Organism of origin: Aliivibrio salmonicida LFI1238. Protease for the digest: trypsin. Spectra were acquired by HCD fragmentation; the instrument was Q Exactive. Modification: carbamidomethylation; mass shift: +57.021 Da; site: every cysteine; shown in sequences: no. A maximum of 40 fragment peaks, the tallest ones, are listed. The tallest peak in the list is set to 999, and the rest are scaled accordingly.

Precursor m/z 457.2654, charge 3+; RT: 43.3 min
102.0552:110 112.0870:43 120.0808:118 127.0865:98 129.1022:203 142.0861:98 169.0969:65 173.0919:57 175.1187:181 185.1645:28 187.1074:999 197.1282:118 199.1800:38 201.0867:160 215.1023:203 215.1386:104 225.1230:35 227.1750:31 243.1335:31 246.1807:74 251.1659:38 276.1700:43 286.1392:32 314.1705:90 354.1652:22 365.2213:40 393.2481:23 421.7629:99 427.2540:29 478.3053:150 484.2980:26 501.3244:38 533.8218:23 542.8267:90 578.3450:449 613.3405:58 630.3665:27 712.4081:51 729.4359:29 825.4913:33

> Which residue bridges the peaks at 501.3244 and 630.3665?
Gap: 129.0421 | Match: glutamate (E) | Residue mass: 129.0426

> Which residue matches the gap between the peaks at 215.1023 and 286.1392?
Observed difference: 71.0369. Matching residue: alanine (A). Residue mass: 71.0371.

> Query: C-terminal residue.
Arginine, i.e. R.

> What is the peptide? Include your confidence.
DVAEILVEGLRR (0.99)

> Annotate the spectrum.
102.0552 = E immonium | 112.0870 = R-NH3 immonium | 173.0919 = int. AE-CO | 175.1187 = y1 | 187.1074 = a2 | 199.1800 = int. IL-CO | 201.0867 = int. AE | 215.1023 = b2 | 215.1386 = int. EI-CO | 225.1230 = int. EI-H2O | 227.1750 = int. IL | 243.1335 = int. EI | 251.1659 = y4²⁺ | 286.1392 = b3 | 314.1705 = int. AEI | 365.2213 = y6²⁺ | 421.7629 = y7²⁺ | 427.2540 = int. AEIL | 478.3053 = y8²⁺ | 484.2980 = y4-NH3 | 501.3244 = y4 | 533.8218 = y9-H2O²⁺ | 542.8267 = y9²⁺ | 578.3450 = y10²⁺ | 613.3405 = y5-NH3 | 630.3665 = y5 | 712.4081 = y6-NH3 | 729.4359 = y6 | 825.4913 = y7-NH3

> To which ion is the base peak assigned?
m/z 187.1074 is due to a2, that is, the first 2 residues (DV), charge 1+, minus CO.

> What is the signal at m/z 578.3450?
The identity of the m/z 578.3450 peak is y10²⁺: the last 10 residues (AEILVEGLRR), charge 2+.

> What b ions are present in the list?
b2 and b3.